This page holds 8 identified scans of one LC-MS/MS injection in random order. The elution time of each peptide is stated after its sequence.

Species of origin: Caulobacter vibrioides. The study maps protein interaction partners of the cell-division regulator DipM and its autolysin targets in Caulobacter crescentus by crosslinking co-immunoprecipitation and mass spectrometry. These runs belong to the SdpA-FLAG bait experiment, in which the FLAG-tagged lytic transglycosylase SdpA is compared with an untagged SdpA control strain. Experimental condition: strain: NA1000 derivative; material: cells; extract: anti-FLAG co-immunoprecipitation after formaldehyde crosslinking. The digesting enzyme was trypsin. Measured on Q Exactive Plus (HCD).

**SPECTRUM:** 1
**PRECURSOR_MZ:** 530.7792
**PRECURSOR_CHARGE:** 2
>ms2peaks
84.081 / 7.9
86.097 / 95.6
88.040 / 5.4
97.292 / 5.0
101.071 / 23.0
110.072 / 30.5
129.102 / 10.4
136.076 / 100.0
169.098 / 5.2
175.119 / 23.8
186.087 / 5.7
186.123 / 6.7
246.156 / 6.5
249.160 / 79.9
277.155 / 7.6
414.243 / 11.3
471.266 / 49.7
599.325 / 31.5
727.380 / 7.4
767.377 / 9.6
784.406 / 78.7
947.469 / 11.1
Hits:
- LYGQQGPAAR | 99%
Identified fragments:
86.097  immonium L/I
101.071  immonium Q
136.076  immonium Y
169.098  int. PA
175.119  y(1)
186.087  int. GQ
246.156  y(2)
249.160  a(2)
277.155  b(2)
414.243  y(4)
471.266  y(5)
599.325  y(6)
727.380  y(7)
767.377  y(8)-NH3
784.406  y(8)
947.469  y(9)
Eluted at 13.7 min

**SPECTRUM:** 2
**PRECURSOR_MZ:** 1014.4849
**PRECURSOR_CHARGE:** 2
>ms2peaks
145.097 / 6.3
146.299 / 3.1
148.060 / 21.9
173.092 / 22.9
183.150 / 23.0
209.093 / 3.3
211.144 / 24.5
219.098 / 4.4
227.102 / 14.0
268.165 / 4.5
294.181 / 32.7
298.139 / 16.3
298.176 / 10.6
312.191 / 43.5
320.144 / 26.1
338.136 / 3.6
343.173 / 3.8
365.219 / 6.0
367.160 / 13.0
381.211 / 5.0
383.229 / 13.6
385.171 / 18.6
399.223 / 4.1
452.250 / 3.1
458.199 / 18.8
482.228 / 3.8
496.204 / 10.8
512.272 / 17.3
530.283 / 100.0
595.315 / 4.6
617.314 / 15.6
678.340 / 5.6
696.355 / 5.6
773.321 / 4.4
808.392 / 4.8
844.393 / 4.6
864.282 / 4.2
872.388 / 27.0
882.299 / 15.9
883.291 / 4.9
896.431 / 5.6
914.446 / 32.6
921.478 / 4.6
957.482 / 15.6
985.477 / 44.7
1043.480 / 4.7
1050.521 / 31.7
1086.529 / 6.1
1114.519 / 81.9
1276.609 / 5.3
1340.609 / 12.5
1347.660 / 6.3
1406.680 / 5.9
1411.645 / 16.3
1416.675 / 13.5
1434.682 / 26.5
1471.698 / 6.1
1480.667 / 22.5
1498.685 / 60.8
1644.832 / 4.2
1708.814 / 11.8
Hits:
- GERDPM[+15.9949]AVIEPEASPLTAE | 95%
- GERDP[+15.9949]MAVIEPEASPLTAE | 5%
Identified fragments under the best match:
145.097  int. TA-CO
148.060  y(1)
173.092  int. TA
183.150  int. PL-CO
209.093  int. EP-H2O
211.144  int. PL
219.098  y(2)
227.102  int. EP
294.181  int. PLT-H2O
298.139  int. PEA
298.176  int. SPL
312.191  int. PLT
320.144  y(3)
343.173  b(3)
383.229  int. PLTA
385.171  int. PEAS
399.223  int. SPLT
458.199  b(4)
512.272  y(5)-H2O
530.283  y(5)
617.314  y(6)
773.321  b(7)
808.392  b(8)-CH4SO
844.393  a(8)
872.388  b(8)
896.431  y(9)-H2O
914.446  y(9)
921.478  b(9)-CH4SO
957.482  a(9)
985.477  b(9)
1043.480  y(10)
1050.521  b(10)-CH4SO
1086.529  a(10)
1114.519  b(10)
1276.609  b(12)-CH4SO
1340.609  b(12)
1347.660  b(13)-CH4SO
1411.645  b(13)
1434.682  b(14)-CH4SO
1480.667  b(14)-H2O
1498.685  b(14)
1644.832  b(16)-CH4SO
1708.814  b(16)
Eluted at 39.8 min

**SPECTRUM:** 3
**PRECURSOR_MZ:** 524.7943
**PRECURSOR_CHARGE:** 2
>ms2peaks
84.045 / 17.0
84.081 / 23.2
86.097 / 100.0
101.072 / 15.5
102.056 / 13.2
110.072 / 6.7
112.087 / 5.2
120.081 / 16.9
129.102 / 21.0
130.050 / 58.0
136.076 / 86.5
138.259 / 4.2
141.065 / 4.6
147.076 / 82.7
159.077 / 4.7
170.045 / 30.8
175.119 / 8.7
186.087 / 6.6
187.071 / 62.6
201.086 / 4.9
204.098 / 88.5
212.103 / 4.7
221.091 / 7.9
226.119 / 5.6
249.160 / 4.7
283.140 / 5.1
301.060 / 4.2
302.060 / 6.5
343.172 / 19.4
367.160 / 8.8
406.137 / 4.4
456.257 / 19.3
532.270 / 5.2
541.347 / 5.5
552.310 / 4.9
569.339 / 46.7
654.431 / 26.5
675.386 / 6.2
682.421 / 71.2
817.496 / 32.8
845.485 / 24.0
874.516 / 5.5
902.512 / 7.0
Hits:
- RADILLYGQ | 99%
Identified fragments:
84.045  immonium Q-NH3
86.097  immonium L/I
101.072  immonium Q
112.087  immonium R-NH3
130.050  y(1)-NH3
136.076  immonium Y
147.076  y(1)
186.087  y(2)-H2O
187.071  y(2)-NH3
204.098  y(2)
221.091  int. YG
343.172  b(3)
367.160  y(3)
456.257  b(4)
541.347  a(5)
552.310  b(5)-NH3
569.339  b(5)
654.431  a(6)
682.421  b(6)
817.496  a(7)
845.485  b(7)
874.516  a(8)
902.512  b(8)
Eluted at 36.2 min

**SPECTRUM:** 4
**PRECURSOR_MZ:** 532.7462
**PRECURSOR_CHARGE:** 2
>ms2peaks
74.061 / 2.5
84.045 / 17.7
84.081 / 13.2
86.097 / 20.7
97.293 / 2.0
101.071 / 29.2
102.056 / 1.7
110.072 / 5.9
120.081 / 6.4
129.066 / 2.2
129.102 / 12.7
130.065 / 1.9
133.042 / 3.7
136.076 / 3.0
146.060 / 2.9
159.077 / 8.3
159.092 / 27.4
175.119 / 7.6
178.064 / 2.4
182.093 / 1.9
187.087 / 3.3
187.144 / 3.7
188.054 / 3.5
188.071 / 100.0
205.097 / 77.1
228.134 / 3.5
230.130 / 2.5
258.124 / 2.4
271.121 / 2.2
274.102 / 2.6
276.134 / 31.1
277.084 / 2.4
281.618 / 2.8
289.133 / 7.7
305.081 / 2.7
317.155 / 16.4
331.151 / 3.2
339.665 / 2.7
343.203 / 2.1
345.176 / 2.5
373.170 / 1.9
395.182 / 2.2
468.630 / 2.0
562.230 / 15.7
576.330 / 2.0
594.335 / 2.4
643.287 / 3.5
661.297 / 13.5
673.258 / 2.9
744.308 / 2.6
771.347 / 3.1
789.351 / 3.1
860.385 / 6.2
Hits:
- C[+57.0215]KGTDVQAW | 98%
Identified fragments:
74.061  immonium T
84.045  immonium Q-NH3
84.081  immonium K-NH3
101.071  immonium Q
133.042  a(1)
159.092  immonium W
187.087  y(1)-H2O
205.097  y(1)
258.124  y(2)-H2O
271.121  b(2)-H2O
274.102  int. GTD
276.134  y(2)
281.618  b(5)++
289.133  b(2)
331.151  b(6)++
373.170  int. GTDV
395.182  b(7)++
562.230  b(5)
643.287  b(6)-H2O
661.297  b(6)
771.347  b(7)-H2O
789.351  b(7)
860.385  b(8)
Eluted at 22.7 min

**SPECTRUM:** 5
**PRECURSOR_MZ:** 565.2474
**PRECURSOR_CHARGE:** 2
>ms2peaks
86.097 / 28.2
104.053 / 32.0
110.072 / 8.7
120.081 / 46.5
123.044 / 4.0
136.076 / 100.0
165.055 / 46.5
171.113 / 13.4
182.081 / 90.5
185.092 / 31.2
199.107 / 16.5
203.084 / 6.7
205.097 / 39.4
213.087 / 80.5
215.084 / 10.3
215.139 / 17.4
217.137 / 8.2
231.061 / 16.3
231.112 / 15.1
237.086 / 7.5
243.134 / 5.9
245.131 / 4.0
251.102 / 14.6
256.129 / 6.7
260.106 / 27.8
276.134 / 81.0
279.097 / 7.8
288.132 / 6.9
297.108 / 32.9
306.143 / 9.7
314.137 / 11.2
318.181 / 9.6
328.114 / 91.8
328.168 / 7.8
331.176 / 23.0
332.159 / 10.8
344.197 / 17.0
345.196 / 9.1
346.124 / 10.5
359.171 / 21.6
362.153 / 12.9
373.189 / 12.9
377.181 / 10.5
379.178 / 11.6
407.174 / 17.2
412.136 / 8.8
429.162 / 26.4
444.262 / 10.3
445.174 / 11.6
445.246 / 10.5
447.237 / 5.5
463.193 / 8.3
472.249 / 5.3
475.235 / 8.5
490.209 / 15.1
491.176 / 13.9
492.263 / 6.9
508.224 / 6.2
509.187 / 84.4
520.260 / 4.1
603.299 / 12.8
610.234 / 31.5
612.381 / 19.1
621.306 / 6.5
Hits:
- FGAMLTPDDY | 99%
Identified fragments:
86.097  immonium L/I
104.053  immonium M
120.081  immonium F
136.076  immonium Y
171.113  int. TP-CO
182.081  y(1)
185.092  int. PD-CO
199.107  int. TP
203.084  int. AM
205.097  b(2)
213.087  int. PD
215.139  int. LT
217.137  int. ML-CO
231.061  int. DD
245.131  int. ML
260.106  int. GAM
276.134  b(3)
279.097  y(2)-H2O
297.108  y(2)
314.137  int. TPD
328.114  int. PDD
373.189  int. GAML
379.178  a(4)
407.174  b(4)
412.136  y(3)
429.162  int. TPDD
491.176  y(4)-H2O
492.263  a(5)
509.187  y(4)
520.260  b(5)
603.299  b(6)-H2O
610.234  y(5)
621.306  b(6)
Eluted at 50.5 min

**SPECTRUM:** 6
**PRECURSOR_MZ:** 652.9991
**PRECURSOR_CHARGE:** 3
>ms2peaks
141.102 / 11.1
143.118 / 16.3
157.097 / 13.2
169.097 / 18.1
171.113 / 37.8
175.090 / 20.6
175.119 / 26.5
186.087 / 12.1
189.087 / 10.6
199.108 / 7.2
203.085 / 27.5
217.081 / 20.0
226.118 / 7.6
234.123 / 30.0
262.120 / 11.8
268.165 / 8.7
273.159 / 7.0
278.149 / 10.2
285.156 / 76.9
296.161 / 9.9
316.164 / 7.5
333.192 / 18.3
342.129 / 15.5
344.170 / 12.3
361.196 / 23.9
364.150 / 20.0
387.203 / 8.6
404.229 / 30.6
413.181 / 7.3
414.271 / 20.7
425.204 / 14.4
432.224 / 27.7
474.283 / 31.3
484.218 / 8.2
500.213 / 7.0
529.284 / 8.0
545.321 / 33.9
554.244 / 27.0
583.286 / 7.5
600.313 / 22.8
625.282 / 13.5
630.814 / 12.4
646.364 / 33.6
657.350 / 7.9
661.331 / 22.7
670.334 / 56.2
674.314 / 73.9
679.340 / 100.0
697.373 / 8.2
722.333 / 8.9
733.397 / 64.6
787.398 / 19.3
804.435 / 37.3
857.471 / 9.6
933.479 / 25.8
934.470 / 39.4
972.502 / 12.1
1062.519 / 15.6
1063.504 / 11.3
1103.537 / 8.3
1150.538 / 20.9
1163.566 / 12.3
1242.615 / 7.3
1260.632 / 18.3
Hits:
- VANFPAPPTEEASTAIWR | 99%
Identified fragments:
141.102  int. PA-CO
143.118  a(2)
169.097  int. PA
171.113  b(2)
175.119  y(1)
186.087  int. AN
189.087  int. ST
199.108  int. PT
234.123  int. NF-CO
262.120  int. NF
278.149  int. PPT-H2O
285.156  b(3)
296.161  int. PPT
316.164  int. FPA
344.170  y(2)-NH3
361.196  y(2)
404.229  a(4)
425.204  int. PPTE
432.224  b(4)
474.283  y(3)
545.321  y(4)
554.244  int. PPTEE
583.286  b(6)-NH3
600.313  b(6)
625.282  int. PPTEEA
630.814  y(11)++
646.364  y(5)
670.334  y(12)-H2O++
679.340  y(12)++
697.373  b(7)
733.397  y(6)
804.435  y(7)
933.479  y(8)
1062.519  y(9)
1163.566  y(10)
1242.615  y(11)-H2O
1260.632  y(11)
Eluted at 51.6 min

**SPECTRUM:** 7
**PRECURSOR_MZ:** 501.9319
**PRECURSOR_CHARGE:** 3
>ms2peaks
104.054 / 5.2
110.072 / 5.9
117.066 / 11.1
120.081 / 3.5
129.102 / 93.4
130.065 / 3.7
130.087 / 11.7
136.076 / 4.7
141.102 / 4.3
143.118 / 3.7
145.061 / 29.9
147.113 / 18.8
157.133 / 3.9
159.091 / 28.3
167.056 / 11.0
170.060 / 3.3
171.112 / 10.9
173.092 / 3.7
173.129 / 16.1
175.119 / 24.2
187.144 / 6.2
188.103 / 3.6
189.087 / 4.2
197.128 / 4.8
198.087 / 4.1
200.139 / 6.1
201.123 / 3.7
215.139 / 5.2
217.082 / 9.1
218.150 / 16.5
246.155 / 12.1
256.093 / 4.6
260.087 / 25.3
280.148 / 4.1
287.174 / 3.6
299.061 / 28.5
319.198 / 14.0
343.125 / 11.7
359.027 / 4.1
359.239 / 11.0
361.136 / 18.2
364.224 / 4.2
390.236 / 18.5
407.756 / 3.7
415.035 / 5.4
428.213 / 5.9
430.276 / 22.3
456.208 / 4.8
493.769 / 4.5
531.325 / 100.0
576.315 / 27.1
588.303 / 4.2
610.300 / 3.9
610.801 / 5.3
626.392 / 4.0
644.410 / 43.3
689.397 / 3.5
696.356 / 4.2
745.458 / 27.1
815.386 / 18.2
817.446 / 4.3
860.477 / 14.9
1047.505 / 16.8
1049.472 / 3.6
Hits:
- IGSAKDN[+0.9840]GAIWATAK | 95%
Identified fragments:
129.102  y(1)-H2O
130.087  y(1)-NH3
143.118  a(2)
147.113  y(1)
159.091  immonium W
171.112  b(2)
200.139  y(2)-H2O
201.123  y(2)-NH3
218.150  y(2)
280.148  y(5)-NH3++
319.198  y(3)
390.236  y(4)
576.315  y(5)
588.303  y(11)++
689.397  y(6)
815.386  b(9)
817.446  y(8)
1047.505  y(10)
Eluted at 25.2 min

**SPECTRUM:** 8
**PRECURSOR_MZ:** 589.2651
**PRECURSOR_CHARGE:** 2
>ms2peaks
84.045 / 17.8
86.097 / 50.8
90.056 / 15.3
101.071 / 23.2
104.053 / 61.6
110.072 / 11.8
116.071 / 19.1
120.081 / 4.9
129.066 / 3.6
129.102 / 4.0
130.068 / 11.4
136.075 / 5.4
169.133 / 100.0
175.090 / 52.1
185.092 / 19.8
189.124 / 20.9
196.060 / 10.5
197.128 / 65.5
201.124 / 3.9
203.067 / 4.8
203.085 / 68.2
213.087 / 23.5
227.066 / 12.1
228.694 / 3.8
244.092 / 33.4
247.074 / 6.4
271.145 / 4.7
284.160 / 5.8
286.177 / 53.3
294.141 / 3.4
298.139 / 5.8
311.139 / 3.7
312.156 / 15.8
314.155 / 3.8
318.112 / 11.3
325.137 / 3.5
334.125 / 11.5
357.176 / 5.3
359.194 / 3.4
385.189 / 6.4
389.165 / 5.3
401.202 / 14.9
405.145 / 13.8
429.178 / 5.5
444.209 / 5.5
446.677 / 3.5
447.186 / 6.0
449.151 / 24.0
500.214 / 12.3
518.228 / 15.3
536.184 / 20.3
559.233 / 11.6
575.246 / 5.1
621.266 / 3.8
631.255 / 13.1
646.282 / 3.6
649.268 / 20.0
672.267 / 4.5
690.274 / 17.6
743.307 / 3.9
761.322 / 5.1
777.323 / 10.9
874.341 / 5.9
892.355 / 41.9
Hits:
- MAMDSLQDPVA | 99%
Identified fragments:
84.045  immonium Q-NH3
86.097  immonium L/I
90.056  y(1)
101.071  immonium Q
104.053  immonium M
169.133  int. PV-CO
175.090  a(2)
185.092  int. DP-CO
189.124  y(2)
197.128  int. PV
201.124  int. SL
203.067  int. DS
203.085  b(2)
213.087  int. DP
244.092  int. QD
247.074  int. MD
286.177  y(3)
312.156  int. DPV
318.112  int. AMD
334.125  b(3)
357.176  int. LQD
401.202  y(4)
405.145  int. AMDS
444.209  int. DSLQ
449.151  b(4)
536.184  b(5)
631.255  b(6)-H2O
649.268  b(6)
777.323  b(7)
874.341  b(8)-H2O
892.355  b(8)
Eluted at 42.3 min